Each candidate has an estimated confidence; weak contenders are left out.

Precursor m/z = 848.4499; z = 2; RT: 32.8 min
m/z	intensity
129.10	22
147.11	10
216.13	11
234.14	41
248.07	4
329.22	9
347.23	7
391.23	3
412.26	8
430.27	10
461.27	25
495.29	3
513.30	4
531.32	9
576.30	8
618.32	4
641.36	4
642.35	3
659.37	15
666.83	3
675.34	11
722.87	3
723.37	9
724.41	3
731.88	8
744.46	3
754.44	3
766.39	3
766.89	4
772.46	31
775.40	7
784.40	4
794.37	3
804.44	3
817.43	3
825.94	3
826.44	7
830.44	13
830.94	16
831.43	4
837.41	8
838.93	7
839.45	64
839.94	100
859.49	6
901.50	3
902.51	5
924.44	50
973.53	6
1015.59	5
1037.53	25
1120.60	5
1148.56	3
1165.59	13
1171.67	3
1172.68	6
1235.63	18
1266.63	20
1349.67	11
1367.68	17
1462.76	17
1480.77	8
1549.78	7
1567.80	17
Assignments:
- 147.11: y1 +K
- 234.14: y2 +S
- 347.23: y3 +I
- 461.27: y4 +N
- 576.30: y5 +D
- 723.37: y6 +F
- 837.41: y7 +N
- 924.44: y8 +S
- 1037.53: y9 +I
- 1165.59: y10 +Q
- 1266.63: y11 +T
- 1367.68: y12 +T
- 1480.77: y13 +L
- 1567.80: y14 +S
- 784.40: y14++
- 216.13: b2 +KS
- 329.22: b3 +L
- 430.27: b4 +T
- 531.32: b5 +T
- 659.37: b6 +Q
- 772.46: b7 +I
- 859.49: b8 +S
- 973.53: b9 +N
- 1120.60: b10 +F
- 1235.63: b11 +D
- 618.32: b11++
- 1349.67: b12 +N
- 675.34: b12++
- 1462.76: b13 +I
- 731.88: b13++
- 1549.78: b14 +S
- 775.40: b14++
- 129.10: y1-H2O
- 1148.56: y10-NH3
- 412.26: b4-H2O
- 513.30: b5-H2O
- 641.36: b6-H2O
- 642.35: b6-NH3
- 754.44: b7-H2O
- 666.83: b12-NH3++
- 722.87: b13-H2O++
- 766.39: b14-H2O++
- 744.46: a7
- 839.45: prec-H2O++
- 839.94: prec-NH3++
- 766.89: b14-H2O++ 13C
Match: KSLTTQISNFDNISK (prob. 0.99)
Modifications: none | Molecular formula: C73H122N20O26 | Calculated monoisotopic mass: 1694.8839 Da | Mass error: +0.8 ppm | Matched intensity: 88% | Stretches of unproven order: none

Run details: Sample details: run type: standard. The fragments were produced by HCD. Origin: chemical peptide synthesis.